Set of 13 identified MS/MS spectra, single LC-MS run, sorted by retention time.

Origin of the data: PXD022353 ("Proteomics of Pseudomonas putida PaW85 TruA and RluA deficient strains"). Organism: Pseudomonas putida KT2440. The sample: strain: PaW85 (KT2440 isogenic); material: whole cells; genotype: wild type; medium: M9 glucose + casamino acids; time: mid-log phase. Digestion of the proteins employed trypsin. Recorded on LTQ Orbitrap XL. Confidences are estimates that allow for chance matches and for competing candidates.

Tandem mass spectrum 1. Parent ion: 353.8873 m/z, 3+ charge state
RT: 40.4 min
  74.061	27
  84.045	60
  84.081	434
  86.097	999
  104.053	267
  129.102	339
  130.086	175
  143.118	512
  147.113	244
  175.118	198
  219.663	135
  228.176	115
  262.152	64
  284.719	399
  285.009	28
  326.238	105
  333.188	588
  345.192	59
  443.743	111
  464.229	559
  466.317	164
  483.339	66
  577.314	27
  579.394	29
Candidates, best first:
1) KRVVLMASR, confident, 99%
Formula: C45H86N16O11S
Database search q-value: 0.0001
Neutral mass: 1058.640 Da
Order not fixed by the main ion series: K1-V4
Fragment matches:
ion	m/z
immonium K-NH3	84.08
immonium L/I	86.10
immonium M	104.05
y1	175.12
y2	262.15
y3	333.19
y4	464.23
b4-NH3	466.32
b4	483.34
y5	577.31
b5-NH3	579.39

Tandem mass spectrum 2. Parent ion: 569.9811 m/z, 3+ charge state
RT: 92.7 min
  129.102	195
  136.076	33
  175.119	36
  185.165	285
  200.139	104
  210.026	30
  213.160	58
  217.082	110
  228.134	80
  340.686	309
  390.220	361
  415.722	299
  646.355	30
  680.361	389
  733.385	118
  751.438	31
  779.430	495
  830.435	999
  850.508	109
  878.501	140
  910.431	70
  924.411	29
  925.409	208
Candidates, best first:
1) HRPAFAVVPSTEAAVR, fairly confident, 90%
Formula: C76H122N24O21
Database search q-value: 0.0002
Neutral mass: 1706.921 Da
Order not fixed by the main ion series: H1-A6, T11-V15
Fragment matches:
ion	m/z
y1	175.12
b6 2+	340.69
b7 2+	390.22
y8 2+	415.72
y6	646.36
b6	680.36
y7	733.39
a7	751.44
b7	779.43
y8	830.44
a8	850.51
b8	878.50

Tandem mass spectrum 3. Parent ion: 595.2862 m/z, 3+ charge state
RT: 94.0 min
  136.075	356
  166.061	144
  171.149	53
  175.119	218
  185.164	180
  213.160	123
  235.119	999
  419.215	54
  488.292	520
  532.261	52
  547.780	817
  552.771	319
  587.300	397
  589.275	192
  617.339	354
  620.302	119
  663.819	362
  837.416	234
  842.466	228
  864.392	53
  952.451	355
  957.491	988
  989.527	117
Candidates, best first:
1) QSELSSSLDGYEGGAKR, fairly confident, 90%
Formula: C73H118N22O30
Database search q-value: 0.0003
Neutral mass: 1782.837 Da
Order not fixed by the main ion series: Q1-L4, S6-L8, G10-Y11, G13-K16
Fragment matches:
ion	m/z
immonium Y	136.08
y1	175.12
y8 2+	419.22
y5	488.29
y6	617.34
y12 2+	620.30
y13 2+	663.82
y8	837.42
y9	952.45

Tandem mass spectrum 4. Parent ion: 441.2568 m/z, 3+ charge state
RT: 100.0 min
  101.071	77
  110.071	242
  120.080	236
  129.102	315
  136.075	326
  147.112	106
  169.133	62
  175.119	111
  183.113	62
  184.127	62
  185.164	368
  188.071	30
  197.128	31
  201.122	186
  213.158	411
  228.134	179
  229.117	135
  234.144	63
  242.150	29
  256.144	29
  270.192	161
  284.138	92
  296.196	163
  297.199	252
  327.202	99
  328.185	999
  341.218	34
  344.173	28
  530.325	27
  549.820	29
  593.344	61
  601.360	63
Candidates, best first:
1) RIPPEQALELR, fairly confident, 90%
Formula: C58H100N18O17
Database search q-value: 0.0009
Neutral mass: 1320.749 Da
Order not fixed by the main ion series: R1-I2, P4-E5, L8-L10
Fragment matches:
ion	m/z
immonium Q	101.07
y1	175.12
b3 2+	184.13
b2	270.19
y4	530.33
b5	593.34
y5	601.36

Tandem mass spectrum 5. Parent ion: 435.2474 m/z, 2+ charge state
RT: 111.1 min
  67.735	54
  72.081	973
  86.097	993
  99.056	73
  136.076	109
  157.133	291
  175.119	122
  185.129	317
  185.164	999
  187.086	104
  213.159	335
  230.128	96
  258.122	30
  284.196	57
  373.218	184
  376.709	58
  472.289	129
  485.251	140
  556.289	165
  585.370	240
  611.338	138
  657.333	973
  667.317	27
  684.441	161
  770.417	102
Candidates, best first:
1) VLTAFYR, confident, 99%
Formula: C42H64N10O10
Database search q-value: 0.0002
Neutral mass: 868.480 Da
Order not fixed by the main ion series: F5-Y6
Fragment matches:
ion	m/z
immonium V	72.08
immonium L/I	86.10
immonium Y	136.08
y1	175.12
a2	185.16
b2	213.16
y6-H2O 2+	376.71
y3	485.25
y4	556.29
y5	657.33
y6	770.42

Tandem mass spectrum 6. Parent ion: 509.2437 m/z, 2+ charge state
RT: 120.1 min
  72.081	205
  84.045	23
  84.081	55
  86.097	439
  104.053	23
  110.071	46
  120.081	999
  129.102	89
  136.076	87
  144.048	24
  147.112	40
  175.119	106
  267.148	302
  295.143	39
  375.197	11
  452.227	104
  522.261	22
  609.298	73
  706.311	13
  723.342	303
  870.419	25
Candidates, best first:
1) FFNSFAER, confident, 99%
Formula: C48H64N12O13
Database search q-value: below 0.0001
Neutral mass: 1016.473 Da
Order not fixed by the main ion series: A6-E7
Fragment matches:
ion	m/z
immonium E-H2O	84.05
immonium F	120.08
y1	175.12
a2	267.15
b2	295.14
y3	375.20
y4	522.26
y5	609.30
y6-NH3	706.31
y6	723.34
y7	870.42

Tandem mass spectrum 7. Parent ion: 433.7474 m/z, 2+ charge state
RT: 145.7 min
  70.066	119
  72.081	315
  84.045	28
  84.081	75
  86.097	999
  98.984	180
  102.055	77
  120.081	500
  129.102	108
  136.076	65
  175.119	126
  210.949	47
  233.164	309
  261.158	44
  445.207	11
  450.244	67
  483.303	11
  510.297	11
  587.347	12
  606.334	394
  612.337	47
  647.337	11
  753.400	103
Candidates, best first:
1) LFGVFQR, fairly confident, 95%
Formula: C42H63N11O9
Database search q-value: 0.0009
Neutral mass: 865.480 Da
Order not fixed by the main ion series: G3-V4, F5-Q6
Fragment matches:
ion	m/z
immonium V	72.08
immonium Q-NH3	84.05
immonium L/I	86.10
immonium F	120.08
y1	175.12
a2	233.16
b2	261.16
y3	450.24
y5	606.33
y6	753.40

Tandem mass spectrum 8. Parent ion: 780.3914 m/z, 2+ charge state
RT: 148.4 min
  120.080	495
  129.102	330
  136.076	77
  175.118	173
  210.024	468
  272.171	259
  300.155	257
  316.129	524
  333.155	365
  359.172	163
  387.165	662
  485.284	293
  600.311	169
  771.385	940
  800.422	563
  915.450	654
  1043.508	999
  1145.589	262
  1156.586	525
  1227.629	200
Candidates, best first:
1) QGFALQDSIDVNPR, confident, 99%
Formula: C67H106N20O23
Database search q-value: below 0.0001
Neutral mass: 1558.768 Da
Order not fixed by the main ion series: Q1-F3, S8-I9, V11-N12
Fragment matches:
ion	m/z
immonium F	120.08
y1	175.12
y2	272.17
b3-NH3	316.13
b3	333.16
b4-NH3	387.17
y4	485.28
y5	600.31
prec-H2O 2+	771.39
y7	800.42
y8	915.45
y9	1043.51
y10	1156.59
y11	1227.63

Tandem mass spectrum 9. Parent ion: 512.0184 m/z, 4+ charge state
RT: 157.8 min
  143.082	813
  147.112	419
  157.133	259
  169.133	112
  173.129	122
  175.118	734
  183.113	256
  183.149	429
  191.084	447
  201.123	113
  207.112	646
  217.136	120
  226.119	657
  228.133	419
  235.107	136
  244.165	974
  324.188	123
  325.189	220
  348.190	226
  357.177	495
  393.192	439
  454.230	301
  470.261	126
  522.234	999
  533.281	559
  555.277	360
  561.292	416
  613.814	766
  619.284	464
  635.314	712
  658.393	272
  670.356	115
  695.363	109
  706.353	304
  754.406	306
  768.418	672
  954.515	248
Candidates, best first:
1) FKRGPEDEPIGLALESMR, fairly confident, 90%
Formula: C89H145N25O28S
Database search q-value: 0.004
Neutral mass: 2044.044 Da
Order not fixed by the main ion series: F1-G11, S16-M17
Fragment matches:
ion	m/z
y1	175.12
y3	393.19
y4	522.23
b11 2+	613.81
y5	635.31
b12 2+	670.36
y6	706.35

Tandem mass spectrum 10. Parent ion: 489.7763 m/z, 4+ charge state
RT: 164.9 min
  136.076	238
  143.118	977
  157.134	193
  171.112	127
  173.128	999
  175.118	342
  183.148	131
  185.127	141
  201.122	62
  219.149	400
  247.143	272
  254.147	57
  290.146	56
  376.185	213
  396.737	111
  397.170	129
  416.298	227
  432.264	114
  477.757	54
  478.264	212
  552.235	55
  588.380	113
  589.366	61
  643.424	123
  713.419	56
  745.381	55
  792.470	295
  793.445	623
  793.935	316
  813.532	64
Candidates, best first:
1) GLTVC[Carbamidomethyl]TFHNLGLNIIRK, fairly confident, 90%
Formula: C87H146N26O23S
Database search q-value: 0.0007
Neutral mass: 1955.076 Da
Order not fixed by the main ion series: G1-L2, T3-C5, T6-F7, H8-L10, G11-L12, N13-I14, I15-K17
Fragment matches:
ion	m/z
a2	143.12
b2	171.11
b3-H2O	254.15
y3	416.30
y10 2+	589.37
y5	643.42
y12 2+	713.42
y7	813.53

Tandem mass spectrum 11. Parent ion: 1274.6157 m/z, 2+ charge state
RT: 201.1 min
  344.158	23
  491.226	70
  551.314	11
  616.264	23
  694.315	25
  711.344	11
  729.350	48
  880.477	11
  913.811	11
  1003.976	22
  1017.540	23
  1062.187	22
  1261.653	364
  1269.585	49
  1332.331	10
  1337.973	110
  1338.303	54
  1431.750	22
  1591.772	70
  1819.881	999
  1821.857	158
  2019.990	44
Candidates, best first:
1) GQSAGQSIPMC[Carbamidomethyl]GIPFHSLEGYLAK, fairly confident, 90%
Formula: C112H174N30O34S2
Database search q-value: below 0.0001
Neutral mass: 2547.217 Da
Order not fixed by the main ion series: G1-A4, G5-Q6, P9-M10, G12-I13, P14-F15, S17-E19, G20-K24
Fragment matches:
ion	m/z
b4	344.16
y5	551.31
b7	616.26
b8-H2O	711.34
b8	729.35
y8	880.48
y9	1017.54
y11	1261.65
b13-H2O	1269.59
y13	1431.75
y14	1591.77
y16	1819.88
y18	2019.99

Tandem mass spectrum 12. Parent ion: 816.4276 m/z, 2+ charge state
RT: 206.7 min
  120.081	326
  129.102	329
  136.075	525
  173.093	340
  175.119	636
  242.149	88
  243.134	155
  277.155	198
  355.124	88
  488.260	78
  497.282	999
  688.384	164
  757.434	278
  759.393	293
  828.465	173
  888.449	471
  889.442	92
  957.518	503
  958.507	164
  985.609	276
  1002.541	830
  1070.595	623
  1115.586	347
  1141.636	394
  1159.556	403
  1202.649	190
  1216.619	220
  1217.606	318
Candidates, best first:
1) FGSAQALEAFLPQPR, confident, 99%
Formula: C75H114N20O21
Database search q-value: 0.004
Neutral mass: 1630.841 Da
Order not fixed by the main ion series: F1-Q5, F10-L11, P12-P14
Fragment matches:
ion	m/z
immonium F	120.08
y1	175.12
int(LE)	243.13
y4	497.28
y6	757.43
y7	828.47
y8	957.52
y9	1070.60
y10	1141.64

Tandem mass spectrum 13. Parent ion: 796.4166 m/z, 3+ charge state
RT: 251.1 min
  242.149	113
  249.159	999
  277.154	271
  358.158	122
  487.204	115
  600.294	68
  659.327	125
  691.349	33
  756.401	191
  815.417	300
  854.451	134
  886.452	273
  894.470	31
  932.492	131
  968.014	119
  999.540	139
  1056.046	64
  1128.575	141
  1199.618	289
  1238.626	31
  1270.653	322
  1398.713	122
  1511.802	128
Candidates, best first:
1) YIEDELILQAAELAGVHEFAR, fairly confident, 90%
Formula: C108H167N27O34
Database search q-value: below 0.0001
Neutral mass: 2386.228 Da
Order not fixed by the main ion series: Y1-I2, E3-I7, G15-V16, H17-R21
Fragment matches:
ion	m/z
int(LQ)	242.15
a2	249.16
b2	277.15
int(IED)	358.16
int(IEDE)	487.20
y5	659.33
y13-NH3 2+	691.35
y14 2+	756.40
y7	815.42
y8	886.45
y9	999.54
y19 2+	1056.05
y10	1128.58
y11	1199.62
y12	1270.65
y13	1398.71
y14	1511.80